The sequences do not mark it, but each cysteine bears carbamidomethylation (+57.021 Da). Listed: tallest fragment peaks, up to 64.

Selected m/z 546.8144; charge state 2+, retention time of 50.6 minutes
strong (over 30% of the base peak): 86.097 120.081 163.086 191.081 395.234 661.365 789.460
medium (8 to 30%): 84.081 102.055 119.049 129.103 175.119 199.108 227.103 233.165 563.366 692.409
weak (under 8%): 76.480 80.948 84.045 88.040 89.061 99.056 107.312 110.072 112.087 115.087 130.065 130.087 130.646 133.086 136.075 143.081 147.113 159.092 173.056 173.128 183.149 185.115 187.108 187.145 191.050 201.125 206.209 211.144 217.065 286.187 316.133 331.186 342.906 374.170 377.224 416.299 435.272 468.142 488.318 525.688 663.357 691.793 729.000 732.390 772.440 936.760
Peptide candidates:
1. (carb)-FIPEFIRK, probability 0.99
PTMs: carbamylation on the N-terminus | Formula: C53H81N13O12 | Mass error: +1.4 ppm | Share of listed intensity explained: 76% | Precursor neutral mass: 1091.614 Da | Stretches of unproven order: I6-R7
Peak assignments:
86.097,imm(L/I)
191.081,b1
789.460,y6
163.086,a1
395.234,y6(2+)
120.081,imm(F)
563.366,y4
129.103,y1-18
692.409,y5
199.108,PE-28 internal
84.081,imm(K-17)
102.055,imm(E)
227.103,PE internal
374.170,PEF internal
84.045,imm(E-18)
416.299,y3
772.440,y6-17
147.113,y1
112.087,imm(R-17)
130.087,y1-17
286.187,y2-17
211.144,IP internal
183.149,IP-28 internal

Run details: Taxon: Homo sapiens. The enzyme used for digestion was trypsin. Fragmentation | HCD.